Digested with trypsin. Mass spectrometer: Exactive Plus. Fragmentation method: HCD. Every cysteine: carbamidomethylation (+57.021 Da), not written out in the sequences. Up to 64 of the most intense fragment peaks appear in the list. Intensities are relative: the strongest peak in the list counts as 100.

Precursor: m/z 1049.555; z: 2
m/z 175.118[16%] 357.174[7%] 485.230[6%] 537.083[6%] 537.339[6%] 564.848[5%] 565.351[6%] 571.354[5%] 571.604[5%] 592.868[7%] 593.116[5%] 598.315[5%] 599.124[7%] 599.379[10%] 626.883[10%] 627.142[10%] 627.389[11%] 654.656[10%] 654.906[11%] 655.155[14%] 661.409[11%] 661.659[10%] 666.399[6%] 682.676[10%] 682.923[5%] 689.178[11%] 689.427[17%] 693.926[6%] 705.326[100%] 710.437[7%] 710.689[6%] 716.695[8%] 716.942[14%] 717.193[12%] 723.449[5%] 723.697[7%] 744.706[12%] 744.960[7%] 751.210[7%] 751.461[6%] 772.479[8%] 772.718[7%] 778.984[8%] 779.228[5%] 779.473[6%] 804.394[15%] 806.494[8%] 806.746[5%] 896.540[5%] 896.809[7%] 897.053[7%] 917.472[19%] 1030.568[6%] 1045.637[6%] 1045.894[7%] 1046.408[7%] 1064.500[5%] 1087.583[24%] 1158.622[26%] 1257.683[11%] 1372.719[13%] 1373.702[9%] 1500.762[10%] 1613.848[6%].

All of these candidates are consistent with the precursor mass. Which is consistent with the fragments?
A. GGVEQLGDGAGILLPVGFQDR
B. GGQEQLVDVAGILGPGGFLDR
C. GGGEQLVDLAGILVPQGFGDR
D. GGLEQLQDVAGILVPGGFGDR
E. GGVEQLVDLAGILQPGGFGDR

D.

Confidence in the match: firm
Peak annotations: 175.118 -> y1+, 357.174 -> b4+, 485.230 -> b5+, 598.315 -> b6+, 705.326 -> y7+, 804.394 -> y8+, 917.472 -> y9+, 1030.568 -> y10+, 1087.583 -> y11+, 1158.622 -> y12+, 1257.683 -> y13+, 1372.719 -> y14+, 1500.762 -> y15+, 1613.848 -> y16+